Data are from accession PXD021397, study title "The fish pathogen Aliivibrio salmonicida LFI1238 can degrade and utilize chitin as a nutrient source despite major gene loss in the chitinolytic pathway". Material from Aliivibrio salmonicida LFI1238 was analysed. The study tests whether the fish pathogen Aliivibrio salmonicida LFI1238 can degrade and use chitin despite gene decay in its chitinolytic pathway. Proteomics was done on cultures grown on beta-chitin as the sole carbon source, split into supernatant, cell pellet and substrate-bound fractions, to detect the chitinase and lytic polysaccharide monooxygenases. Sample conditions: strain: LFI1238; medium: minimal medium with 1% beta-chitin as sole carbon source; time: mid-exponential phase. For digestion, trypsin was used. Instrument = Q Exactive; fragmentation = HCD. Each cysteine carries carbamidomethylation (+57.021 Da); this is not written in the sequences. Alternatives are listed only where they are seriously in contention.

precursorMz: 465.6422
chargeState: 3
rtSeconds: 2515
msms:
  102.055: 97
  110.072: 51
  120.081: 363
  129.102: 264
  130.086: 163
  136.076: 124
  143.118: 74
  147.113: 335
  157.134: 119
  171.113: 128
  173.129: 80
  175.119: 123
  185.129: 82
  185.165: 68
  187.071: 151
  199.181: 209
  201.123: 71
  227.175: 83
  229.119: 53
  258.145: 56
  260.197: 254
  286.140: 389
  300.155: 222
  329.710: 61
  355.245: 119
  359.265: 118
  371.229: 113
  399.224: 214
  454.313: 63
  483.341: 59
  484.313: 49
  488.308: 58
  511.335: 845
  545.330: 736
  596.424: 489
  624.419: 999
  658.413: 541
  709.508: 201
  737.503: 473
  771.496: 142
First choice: RVVVGLLLGEVIK, 0.99
Mods: none
Precursor error: +1.9 ppm
Share of listed intensity explained: 90%
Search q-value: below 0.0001
Protein: Trigger factor (tig, B6EHK2)
Taxon: Aliivibrio salmonicida
Explained peaks: {"624.419": "b6", "511.335": "b5", "545.330": "y5", "658.413": "y6", "596.424": "a6", "737.503": "b7", "286.140": "int(GEV)", "120.081": "b2-NH3^2+", "147.113": "y1", "129.102": "y1-H2O", "260.197": "y2", "300.155": "int(LGE)", "399.224": "int(LGEV)", "199.181": "int(LL-CO)", "709.508": "a7", "130.086": "y1-NH3", "187.071": "int(GE)", "771.496": "y7", "171.113": "int(GL)", "355.245": "b3", "359.265": "y3", "102.055": "imm(E)", "227.175": "int(LL)", "143.118": "int(GL-CO)", "201.123": "int(EV-CO)", "454.313": "b4", "329.710": "y6^2+", "483.341": "a5", "488.308": "y4", "229.119": "int(EV)"}